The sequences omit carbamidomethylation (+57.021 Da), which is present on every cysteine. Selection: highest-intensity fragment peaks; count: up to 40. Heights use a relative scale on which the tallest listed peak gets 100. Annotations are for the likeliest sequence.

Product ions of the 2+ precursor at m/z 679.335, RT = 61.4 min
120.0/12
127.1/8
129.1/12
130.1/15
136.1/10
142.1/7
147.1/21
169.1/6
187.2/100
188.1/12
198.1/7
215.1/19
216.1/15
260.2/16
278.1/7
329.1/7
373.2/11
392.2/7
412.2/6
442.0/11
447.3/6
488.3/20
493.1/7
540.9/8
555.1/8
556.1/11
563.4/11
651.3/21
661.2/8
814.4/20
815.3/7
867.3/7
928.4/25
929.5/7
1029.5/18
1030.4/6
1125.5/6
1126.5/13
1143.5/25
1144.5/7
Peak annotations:
  147.1 y1 +K
  260.2 y2 +I
  373.2 y3 +I
  488.3 y4 +D
  651.3 y5 +Y
  814.4 y6 +Y
  928.4 y7 +N
  1029.5 y8 +T
  1143.5 y9 +N
  215.1 b2 +DV
  329.1 b3 +N
  129.1 y1-H2O
  130.1 y1-NH3
  1125.5 y9-H2O
  1126.5 y9-NH3
  563.4 y9-H2O++
  198.1 b2-NH3
  412.2 b4-H2O
  187.2 a2
  136.1 imm Y
  815.3 y6 isotope
  929.5 y7 isotope
  1030.4 y8 isotope
  1144.5 y9 isotope
Ranked matches:
  DVNTNYYDIIK	very strong
Modifications: none | Molecular formula: C61H92N14O21 | Calculated mass: 1356.6561 Da | Bonds covered: 9 of 10 | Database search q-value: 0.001 | Organism: Plasmodium berghei | Residues whose order the peaks leave open: D1-V2

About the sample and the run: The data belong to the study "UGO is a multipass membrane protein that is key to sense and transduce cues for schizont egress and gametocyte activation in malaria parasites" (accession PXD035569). Sample source (organism): Plasmodium berghei ANKA. The study examines how the guanylyl cyclase GCα is regulated in Plasmodium berghei, identifying membrane cofactors UGO and SLF needed for schizont egress and gametocyte stimulation. Co-immunoprecipitations from purified gametocytes were analysed by mass spectrometry to find GCα interaction partners. Experimental condition: strain: ANKA; material: purified gametocytes; extract: co-immunoprecipitation, on-bead trypsin digest. Digestion enzyme: trypsin. The measurements were made on Orbitrap Fusion Lumos. Fragment masses are of low resolution, good to about 0.5 m/z.